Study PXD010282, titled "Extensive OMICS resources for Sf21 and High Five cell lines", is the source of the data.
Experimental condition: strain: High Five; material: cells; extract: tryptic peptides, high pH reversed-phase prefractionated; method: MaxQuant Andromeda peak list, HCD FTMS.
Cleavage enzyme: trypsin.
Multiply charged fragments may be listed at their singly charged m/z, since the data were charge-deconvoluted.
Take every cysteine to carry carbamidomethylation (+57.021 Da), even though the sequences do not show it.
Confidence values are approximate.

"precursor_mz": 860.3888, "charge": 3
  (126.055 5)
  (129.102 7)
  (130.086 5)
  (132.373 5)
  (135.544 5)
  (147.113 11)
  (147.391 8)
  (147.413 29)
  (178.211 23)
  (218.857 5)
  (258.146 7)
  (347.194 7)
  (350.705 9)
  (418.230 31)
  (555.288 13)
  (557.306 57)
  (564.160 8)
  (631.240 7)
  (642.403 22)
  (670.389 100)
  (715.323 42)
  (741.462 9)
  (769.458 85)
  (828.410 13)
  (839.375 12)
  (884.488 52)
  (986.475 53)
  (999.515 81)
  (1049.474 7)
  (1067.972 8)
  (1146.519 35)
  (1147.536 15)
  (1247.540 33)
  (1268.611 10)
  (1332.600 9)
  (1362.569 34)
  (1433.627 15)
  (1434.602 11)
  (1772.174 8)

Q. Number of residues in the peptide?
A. The peptide has 23 residues.

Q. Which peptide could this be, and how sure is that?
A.
1) DRTAILVDDM[+15.9949]ADTCGTICHAAEK	confident

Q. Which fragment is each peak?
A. {"670.389": "b6", "769.458": "b7", "999.515": "b9", "557.306": "b5", "986.475": "y9", "884.488": "b8", "715.323": "y6", "1146.519": "y10", "1362.569": "y12", "1247.540": "y11", "418.230": "y4", "1433.627": "y13", "555.288": "y5", "828.410": "y7", "147.113": "y1", "1268.611": "b12-CH4SO", "1332.600": "b12", "741.462": "a7", "347.194": "y3", "129.102": "y1-H2O", "258.146": "y2-H2O", "130.086": "y1-NH3"}

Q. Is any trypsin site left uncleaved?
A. The sequence shows 1: after R2.

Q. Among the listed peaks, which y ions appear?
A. y1, y3, y4, y5, y6, y7, y9, y10, y11, y12 and y13.

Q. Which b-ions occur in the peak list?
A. b5, b6, b7, b8, b9 and b12.